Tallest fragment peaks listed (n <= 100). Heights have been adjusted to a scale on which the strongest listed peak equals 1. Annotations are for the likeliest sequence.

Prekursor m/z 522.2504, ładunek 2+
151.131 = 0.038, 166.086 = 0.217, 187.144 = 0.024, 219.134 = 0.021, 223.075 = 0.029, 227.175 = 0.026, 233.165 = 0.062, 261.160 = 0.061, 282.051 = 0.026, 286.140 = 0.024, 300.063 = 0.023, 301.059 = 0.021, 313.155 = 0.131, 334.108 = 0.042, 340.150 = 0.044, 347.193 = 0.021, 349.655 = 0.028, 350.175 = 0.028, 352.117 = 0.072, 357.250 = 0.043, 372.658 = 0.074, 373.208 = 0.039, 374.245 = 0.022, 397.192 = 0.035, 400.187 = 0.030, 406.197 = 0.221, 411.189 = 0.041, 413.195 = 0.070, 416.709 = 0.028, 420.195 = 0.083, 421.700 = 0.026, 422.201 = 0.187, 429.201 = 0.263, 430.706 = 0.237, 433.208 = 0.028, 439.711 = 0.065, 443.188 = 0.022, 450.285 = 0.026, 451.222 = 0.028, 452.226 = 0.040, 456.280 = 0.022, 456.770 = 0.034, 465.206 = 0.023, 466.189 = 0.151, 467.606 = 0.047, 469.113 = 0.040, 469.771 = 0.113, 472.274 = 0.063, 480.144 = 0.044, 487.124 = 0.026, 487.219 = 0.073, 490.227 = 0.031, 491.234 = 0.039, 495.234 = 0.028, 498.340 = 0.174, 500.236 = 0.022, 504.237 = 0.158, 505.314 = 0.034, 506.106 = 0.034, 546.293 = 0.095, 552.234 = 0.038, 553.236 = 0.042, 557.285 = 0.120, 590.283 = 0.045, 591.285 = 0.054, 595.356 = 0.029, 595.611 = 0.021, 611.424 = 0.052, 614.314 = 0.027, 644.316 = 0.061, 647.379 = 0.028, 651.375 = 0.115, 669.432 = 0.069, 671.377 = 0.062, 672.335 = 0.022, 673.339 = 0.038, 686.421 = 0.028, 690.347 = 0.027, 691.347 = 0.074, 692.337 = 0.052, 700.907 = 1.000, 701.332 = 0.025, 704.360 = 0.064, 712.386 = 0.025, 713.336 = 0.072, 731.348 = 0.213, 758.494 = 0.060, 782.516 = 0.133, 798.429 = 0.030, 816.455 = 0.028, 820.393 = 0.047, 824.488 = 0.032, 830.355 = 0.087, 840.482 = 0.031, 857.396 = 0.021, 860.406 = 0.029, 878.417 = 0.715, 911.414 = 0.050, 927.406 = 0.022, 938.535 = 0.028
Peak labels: 166.086 (y1), 313.155 (y2), 400.187 (y3), 430.706 (b7-H2O^2), 439.711 (b7^2), 487.219 (y4), 557.285 (b4), 644.316 (b5), 713.336 (b6-H2O), 731.348 (b6), 860.406 (b7-H2O), 878.417 (b7)
Call: RWDVSSFF
Probability: 0.95
Could also be: none found
Precursor mass error: -0.9 ppm
Bond coverage: 4 of 7
Source protein: RING finger protein 145 (RNF145, Q96MT1)
Taxon: Homo sapiens
Observed mass: 1042.486 Da
Order not shown by the fragments: R1-V4
Another precursor seems to contribute: NFDLSIEGM[+15.9949] [z=2] - 223.075 (y2), 352.117 (y3), 490.227 (b4), 552.234 (y5), 690.347 (b6)

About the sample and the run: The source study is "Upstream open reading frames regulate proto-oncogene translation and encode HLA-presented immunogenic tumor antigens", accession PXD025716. Biological source: Homo sapiens. Experimental condition: material: CD34-enriched hematopoietic progenitor cells from mobilized blood; clinical group: benign (no hematological malignancy); extract: HLA class I peptides (W6/32 immunoaffinity); method: nano-LC-MS/MS, Orbitrap Fusion Lumos, CID, positive. Data were acquired on peptides that had not been treated with a protease. Dissociation method: CID.